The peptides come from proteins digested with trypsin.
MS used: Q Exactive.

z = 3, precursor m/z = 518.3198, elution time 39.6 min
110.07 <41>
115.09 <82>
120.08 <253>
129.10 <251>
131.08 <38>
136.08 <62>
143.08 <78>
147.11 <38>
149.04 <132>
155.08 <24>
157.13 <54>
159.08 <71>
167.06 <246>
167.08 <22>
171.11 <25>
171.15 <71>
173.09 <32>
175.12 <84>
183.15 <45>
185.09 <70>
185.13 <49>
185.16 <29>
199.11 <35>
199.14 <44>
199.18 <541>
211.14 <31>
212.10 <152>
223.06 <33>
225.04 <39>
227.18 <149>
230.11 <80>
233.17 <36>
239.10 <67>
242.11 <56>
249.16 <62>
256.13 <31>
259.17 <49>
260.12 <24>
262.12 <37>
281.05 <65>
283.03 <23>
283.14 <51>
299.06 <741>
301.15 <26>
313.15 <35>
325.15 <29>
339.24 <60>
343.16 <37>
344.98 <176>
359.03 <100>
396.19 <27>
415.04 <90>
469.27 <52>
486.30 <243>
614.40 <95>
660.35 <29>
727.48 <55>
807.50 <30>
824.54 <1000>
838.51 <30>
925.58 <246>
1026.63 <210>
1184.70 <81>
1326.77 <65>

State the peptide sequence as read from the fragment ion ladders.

The neutral mass calculated from the precursor m/z 518.3198 and charge 3+ is 1551.938 Da.

For the y series, read from the C-terminus and start from water plus a proton (19.018):
y1 175.12: +156.10 = R
y 486.30: +311.18 = an open gap
y 614.40: +128.10 = K
y 727.48: +113.08 = L/I
y 824.54: +97.06 = P
y 925.58: +101.04 = T
y 1026.63: +101.05 = T
y 1184.70: +158.07 = possibly A + S, or G + T
y 1326.77: +142.07 = perhaps A + A
From the last y ion to the whole peptide (MH+): 226.17 = perhaps L/I + L/I

Result: [gap 226.17][gap 142.07][gap 158.07]TTPLK[gap 311.18]R, incomplete where a mass is shown. L is written for L/I.

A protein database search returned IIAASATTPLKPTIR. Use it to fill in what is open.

II accounts for the 226.17 gap (calc. 226.168).
AA accounts for the 142.07 gap (calc. 142.074).
SA accounts for the 158.07 gap (calc. 158.069).
PTI accounts for the 311.18 gap (calc. 311.185).
The whole peptide comes to 1551.935 Da, against 1551.938 measured.

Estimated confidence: 99%
Peak identities: 115.09 (internal AA-CO), 131.08 (internal AS-CO), 143.08 (internal AA), 155.08 (internal AT-H2O), 157.13 (internal IA-CO), 159.08 (internal AS), 171.11 (internal TP-CO), 173.09 (internal AT), 175.12 (y1), 183.15 (internal PL-CO), 185.13 (internal IA), 199.11 (internal TP), 199.18 (a2), 211.14 (internal PL), 212.10 (internal AAS-H2O), 227.18 (b2), 230.11 (internal AAS), 242.11 (internal SAT-H2O), 260.12 (internal SAT), 301.15 (internal AASA), 339.24 (internal PLK), 469.27 (y4-NH3), 486.30 (y4), 614.40 (y5), 727.48 (y6), 807.50 (y7-NH3), 824.54 (y7), 925.58 (y8), 1026.63 (y9), 1184.70 (y11), 1326.77 (y13)